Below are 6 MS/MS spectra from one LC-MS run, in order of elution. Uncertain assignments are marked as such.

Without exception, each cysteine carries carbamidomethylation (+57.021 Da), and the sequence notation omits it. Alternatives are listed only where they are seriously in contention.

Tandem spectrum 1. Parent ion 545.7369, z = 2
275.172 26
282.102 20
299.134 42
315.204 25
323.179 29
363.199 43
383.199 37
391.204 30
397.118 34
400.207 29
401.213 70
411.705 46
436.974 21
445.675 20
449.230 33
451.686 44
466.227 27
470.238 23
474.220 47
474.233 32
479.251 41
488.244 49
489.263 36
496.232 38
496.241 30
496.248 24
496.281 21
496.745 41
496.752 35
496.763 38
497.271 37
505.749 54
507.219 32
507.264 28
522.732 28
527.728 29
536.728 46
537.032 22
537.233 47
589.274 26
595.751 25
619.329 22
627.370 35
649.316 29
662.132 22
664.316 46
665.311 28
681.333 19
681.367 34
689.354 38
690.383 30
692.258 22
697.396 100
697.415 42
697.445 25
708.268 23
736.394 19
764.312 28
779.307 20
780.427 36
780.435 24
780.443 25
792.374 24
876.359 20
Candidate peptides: none found
Neutral mass: 1089.459 Da

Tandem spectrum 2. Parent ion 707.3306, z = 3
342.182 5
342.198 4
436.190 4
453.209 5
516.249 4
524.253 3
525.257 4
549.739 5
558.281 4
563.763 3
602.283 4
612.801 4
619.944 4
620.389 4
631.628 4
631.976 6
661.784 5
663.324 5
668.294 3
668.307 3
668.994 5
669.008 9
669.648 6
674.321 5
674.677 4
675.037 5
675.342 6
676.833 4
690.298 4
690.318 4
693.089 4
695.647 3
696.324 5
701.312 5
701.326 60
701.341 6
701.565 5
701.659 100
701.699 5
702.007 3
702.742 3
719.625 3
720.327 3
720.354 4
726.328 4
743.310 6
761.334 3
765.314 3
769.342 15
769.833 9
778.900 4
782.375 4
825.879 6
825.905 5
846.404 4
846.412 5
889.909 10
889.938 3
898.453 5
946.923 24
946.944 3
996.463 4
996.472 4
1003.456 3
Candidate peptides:
#1 QVNQISGAHNTSDKQT[Phospho]PSK (50%)
#2 QVNQISGAHNTS[Phospho]DKQTPSK (30%)
#3 QVNQISGAHNTSDKQTPS[Phospho]K (15%)
#4 QVNQISGAHNT[Phospho]SDKQTPSK (10%)
Neutral mass: 2118.970 Da
Assigned peaks, assuming the first: y11^2 (661.784); y14^2 (769.342); y15^2 (825.879); y16^2 (889.909); y17^2 (946.923); y18^2 (996.463); b3 (342.182); b10^2 (525.257); y11-H3PO4^2 (612.801); y13-H3PO4^2 (676.833); y14-H3PO4^2 (720.354); b4-NH3 (453.209); b10-H2O^2 (516.249); b13-NH3^2 (668.294); b16-H3PO4^2 (846.412); prec-H3PO4^3 (674.677); prec-H2O^3 (701.326); prec-NH3^3 (701.659)

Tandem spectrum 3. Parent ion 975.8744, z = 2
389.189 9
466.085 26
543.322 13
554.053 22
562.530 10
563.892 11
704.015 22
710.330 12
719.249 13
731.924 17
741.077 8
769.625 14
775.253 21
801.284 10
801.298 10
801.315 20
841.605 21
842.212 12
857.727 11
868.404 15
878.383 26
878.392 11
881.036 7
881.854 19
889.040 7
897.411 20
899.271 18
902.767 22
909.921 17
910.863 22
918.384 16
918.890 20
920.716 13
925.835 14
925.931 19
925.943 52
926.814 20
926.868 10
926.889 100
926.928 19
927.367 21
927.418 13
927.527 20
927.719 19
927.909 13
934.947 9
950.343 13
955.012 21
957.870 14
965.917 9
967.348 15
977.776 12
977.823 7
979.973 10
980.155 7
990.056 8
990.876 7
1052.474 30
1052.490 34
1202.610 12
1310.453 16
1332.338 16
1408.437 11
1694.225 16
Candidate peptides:
#1 RYS[Phospho]SSGT[Phospho]PSSAS[Phospho]PALSR (15%)
#2 RY[Phospho]SSSGT[Phospho]PSSAS[Phospho]PALSR (10%)
#3 RYS[Phospho]S[Phospho]SGTPSSAS[Phospho]PALSR (5%)
#4 RYS[Phospho]SS[Phospho]GTPSSAS[Phospho]PALSR (5%)
#5 something unlisted (65%)
Neutral mass: 1949.734 Da
Assigned peaks, assuming the first: y5 (543.322); y6 (710.330); y8 (868.404); y10 (1052.474); b7 (899.271); b12 (1408.437); b3-H3PO4 (389.189); b7-H3PO4 (801.298); b12-H3PO4 (1310.453); prec-H3PO4^2 (926.889); prec-NH3^2 (967.348)

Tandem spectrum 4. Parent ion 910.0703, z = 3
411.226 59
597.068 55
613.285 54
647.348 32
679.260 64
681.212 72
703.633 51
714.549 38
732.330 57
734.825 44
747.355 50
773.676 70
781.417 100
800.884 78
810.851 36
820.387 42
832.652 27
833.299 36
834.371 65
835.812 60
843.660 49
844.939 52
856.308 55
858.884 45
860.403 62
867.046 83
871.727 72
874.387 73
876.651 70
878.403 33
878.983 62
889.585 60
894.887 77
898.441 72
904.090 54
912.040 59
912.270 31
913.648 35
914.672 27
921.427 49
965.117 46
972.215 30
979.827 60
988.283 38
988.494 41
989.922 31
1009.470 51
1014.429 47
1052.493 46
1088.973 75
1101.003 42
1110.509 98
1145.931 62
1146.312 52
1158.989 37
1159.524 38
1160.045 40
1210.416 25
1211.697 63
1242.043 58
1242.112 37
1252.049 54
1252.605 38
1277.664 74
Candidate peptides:
#1 EPAITSQNS[Phospho]PEAREESTSSGNVSNR with an M+1 precursor (40%)
#2 EPAITS[Phospho]QNSPEAREESTSSGNVSNR with an M+1 precursor (5%)
#3 something unlisted (55%)
Neutral mass: 2727.189 Da (M+1 peak)
Assigned peaks, assuming the first: y8 (820.387); y9 (921.427); y14^2 (747.355); y16^2 (860.403); y21^2 (1158.989); y23^3 (834.371); b4 (411.226); y23-H2O^2 (1242.043); b16-H2O^2 (894.887)

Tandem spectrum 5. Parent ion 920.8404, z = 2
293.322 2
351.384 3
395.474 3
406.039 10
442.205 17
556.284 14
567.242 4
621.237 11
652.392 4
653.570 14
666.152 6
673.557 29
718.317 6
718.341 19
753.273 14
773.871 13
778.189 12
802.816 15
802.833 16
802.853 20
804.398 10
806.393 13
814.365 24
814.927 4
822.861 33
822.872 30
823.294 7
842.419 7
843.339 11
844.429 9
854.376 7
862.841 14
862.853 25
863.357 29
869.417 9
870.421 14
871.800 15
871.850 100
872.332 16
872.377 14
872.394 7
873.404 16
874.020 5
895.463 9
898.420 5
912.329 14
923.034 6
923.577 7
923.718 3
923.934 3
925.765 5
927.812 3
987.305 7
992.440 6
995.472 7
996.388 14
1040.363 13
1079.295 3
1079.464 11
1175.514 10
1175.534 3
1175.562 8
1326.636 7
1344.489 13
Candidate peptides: unidentified
Neutral mass: 1839.666 Da

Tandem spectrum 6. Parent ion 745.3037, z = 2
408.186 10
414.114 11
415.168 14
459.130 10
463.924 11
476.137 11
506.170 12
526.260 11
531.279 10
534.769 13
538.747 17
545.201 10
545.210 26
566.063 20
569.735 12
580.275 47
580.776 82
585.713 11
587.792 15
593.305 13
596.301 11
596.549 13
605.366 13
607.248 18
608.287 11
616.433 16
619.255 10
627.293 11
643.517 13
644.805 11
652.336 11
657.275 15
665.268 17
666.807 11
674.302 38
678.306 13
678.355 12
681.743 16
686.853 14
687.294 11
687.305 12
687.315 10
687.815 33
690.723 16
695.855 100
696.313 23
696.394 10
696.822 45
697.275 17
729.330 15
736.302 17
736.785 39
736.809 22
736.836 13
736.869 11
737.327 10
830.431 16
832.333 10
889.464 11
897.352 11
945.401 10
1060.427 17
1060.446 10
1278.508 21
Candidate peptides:
#1 PNSMDTANTS[Phospho]PFK (25%)
#2 something unlisted (75%)
Neutral mass: 1488.593 Da
Assigned peaks: y8 (945.401); y9 (1060.427); y11 (1278.508); b5 (545.201); prec-H3PO4^2 (696.313); prec-H2O^2 (736.302); prec-NH3^2 (736.785); prec-H2O^2 iso1 (736.809)

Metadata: Sample from Homo sapiens. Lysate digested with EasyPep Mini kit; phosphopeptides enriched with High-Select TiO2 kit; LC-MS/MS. The sample: strain: HEK293T; material: cell lysate; extract: TiO2 phosphopeptide enrichment; genotype: GFP only (control). enzyme=trypsin.